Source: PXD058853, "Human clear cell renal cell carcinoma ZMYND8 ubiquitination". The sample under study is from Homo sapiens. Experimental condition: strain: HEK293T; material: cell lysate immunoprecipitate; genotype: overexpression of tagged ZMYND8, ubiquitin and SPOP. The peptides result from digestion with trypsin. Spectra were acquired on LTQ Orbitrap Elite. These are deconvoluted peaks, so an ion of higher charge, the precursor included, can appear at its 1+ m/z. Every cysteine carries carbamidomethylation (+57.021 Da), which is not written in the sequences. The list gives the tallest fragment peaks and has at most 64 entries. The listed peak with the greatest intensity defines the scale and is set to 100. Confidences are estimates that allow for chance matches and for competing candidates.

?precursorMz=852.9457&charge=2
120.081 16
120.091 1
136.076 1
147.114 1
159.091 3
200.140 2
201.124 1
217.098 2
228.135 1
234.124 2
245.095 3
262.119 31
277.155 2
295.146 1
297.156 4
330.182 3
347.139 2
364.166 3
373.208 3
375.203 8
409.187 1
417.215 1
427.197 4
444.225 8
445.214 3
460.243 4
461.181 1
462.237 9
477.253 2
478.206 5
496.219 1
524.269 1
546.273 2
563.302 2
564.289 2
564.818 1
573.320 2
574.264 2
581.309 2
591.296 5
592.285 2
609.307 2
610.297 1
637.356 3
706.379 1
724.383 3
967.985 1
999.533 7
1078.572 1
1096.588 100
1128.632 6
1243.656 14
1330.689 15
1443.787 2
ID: FNLSFPPSEIISPEK (confidence 0.99)
Chemical formula: C80H121N17O24
Calculated mass: 1703.8770 Da
Precursor mass error: -0.1 ppm
Source protein: Regulator of nonsense transcripts 2 (UPF2, Q9HAU5)
Residues: 334-348
Species: Homo sapiens
Precursor neutral mass: 1703.877 Da
Peak identities: 120.08 is immonium F; 147.11 is y1; 200.14 is NL-CO internal; 201.12 is LS internal; 228.14 is NL internal; 234.12 is a2; 245.10 is b2-NH3; 262.12 is b2; 373.21 is y3; 375.20 is b3; 444.23 is b4-H2O; 445.21 is b4-NH3; 460.24 is y4; 462.24 is b4; 524.27 is PPSEI internal; 573.32 is y5; 581.31 is a5; 591.30 is b5-H2O; 592.29 is b5-NH3; 609.31 is b5; 637.36 is PPSEII internal; 999.53 is y9; 1078.57 is y10-H2O; 1096.59 is y10; 1243.66 is y11; 1330.69 is y12; 1443.79 is y13